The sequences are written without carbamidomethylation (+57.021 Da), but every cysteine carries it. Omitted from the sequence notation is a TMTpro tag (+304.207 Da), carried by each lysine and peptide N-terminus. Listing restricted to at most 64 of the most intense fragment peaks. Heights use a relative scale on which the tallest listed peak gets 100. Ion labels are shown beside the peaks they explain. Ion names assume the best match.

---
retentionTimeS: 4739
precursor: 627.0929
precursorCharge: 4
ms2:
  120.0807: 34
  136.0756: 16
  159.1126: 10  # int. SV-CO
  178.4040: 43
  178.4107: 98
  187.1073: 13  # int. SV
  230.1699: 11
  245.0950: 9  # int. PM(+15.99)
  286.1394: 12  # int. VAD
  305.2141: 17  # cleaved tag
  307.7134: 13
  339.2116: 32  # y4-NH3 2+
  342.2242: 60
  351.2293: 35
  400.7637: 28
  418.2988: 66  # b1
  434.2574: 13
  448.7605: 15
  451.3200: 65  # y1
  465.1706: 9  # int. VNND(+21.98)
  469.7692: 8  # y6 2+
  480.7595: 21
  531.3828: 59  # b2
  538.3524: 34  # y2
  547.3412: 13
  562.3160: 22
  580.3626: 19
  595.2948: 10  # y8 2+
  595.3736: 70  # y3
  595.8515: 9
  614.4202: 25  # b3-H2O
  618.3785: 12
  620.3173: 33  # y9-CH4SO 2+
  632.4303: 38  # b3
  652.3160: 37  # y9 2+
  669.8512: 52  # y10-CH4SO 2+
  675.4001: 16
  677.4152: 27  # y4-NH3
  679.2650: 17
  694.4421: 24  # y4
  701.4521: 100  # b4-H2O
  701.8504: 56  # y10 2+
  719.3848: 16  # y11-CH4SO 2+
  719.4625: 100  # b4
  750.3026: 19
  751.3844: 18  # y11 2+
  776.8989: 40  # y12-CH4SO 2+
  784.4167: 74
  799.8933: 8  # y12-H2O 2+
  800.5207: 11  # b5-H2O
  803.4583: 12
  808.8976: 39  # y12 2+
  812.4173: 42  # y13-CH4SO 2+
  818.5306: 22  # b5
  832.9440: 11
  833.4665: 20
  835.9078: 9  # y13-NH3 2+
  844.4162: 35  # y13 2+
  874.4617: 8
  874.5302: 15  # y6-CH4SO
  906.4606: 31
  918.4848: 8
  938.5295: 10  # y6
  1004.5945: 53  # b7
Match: LITSVADVVNNDPM(+15.99)VGSK plus a sodium ion in place of a proton (+21.982 Da), site not determined
Confidence: 90%
Source protein: Glycogen phosphorylase, liver form (PYGL, P06737) | Location: 623-640 | Organism: Homo sapiens

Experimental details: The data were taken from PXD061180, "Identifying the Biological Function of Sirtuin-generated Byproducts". Sample organism: Homo sapiens. Recorded for this sample: strain: HCT116; material: cell lysate; extract: soluble fraction after 48-58 °C heat gradient; multiplexed treatments: water control, O-acetyl-ADP-ribose, ADP-ribose, nicotinamide, NAD, AMP (1 mM each). Proteins were cut into peptides with trypsin. MS instrument: Orbitrap Fusion Lumos | fragmentation: HCD.